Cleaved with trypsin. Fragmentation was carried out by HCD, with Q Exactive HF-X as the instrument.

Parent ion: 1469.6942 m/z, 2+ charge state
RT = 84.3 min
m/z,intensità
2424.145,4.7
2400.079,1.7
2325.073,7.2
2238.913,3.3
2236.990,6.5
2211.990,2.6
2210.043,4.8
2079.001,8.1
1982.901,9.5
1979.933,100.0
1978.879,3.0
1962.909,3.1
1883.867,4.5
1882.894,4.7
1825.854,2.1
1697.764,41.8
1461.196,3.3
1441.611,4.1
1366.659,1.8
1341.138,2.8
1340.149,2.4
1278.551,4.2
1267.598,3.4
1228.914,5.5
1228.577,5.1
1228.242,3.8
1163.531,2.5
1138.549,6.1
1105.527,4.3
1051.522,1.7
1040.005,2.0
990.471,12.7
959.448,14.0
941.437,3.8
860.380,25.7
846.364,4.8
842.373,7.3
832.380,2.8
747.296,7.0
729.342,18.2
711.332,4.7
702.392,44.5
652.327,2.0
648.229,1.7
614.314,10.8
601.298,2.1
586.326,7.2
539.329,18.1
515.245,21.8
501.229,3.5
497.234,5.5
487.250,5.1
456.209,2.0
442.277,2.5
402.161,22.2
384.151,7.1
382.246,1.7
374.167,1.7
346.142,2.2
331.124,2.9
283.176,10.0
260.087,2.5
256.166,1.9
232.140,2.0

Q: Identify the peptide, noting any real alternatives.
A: SGDAAIVDMVPGKPMCVESFSDYPPLGR (confidence 99%)

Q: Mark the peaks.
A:
232.140 → y2
442.277 → y4
539.329 → y5
702.392 → y6
1051.522 → y9
1138.549 → y10
1267.598 → y11
1366.659 → y12
1697.764 → y15
1825.854 → y16
1882.894 → y17
1979.933 → y18
990.471 → y18++
2079.001 → y19
1040.005 → y19++
2210.043 → y20
1105.527 → y20++
2325.073 → y21
2424.145 → y22
1340.149 → y25++
260.087 → b3
331.124 → b4
402.161 → b5
515.245 → b6
614.314 → b7
729.342 → b8
860.380 → b9
959.448 → b10
2236.990 → b22
1962.909 → y18-NH3
384.151 → b5-H2O
497.234 → b6-H2O
711.332 → b8-H2O
842.373 → b9-H2O
941.437 → b10-H2O
374.167 → a5
487.250 → a6
256.166 → int(AAI)
283.176 → int(PGK)
346.142 → int(VDM)
382.246 → int(VPGK)

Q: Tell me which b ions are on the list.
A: b3, b4, b5, b6, b7, b8, b9, b10 and b22.

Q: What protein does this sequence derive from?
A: Elongation factor 1-alpha 1 (Eef1a1, P10126), residues 396 to 423.

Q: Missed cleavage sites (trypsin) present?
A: No missed cleavages.

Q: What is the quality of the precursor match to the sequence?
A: The theoretical value, m/z 1469.6928, yields a relative error of +0.9 ppm.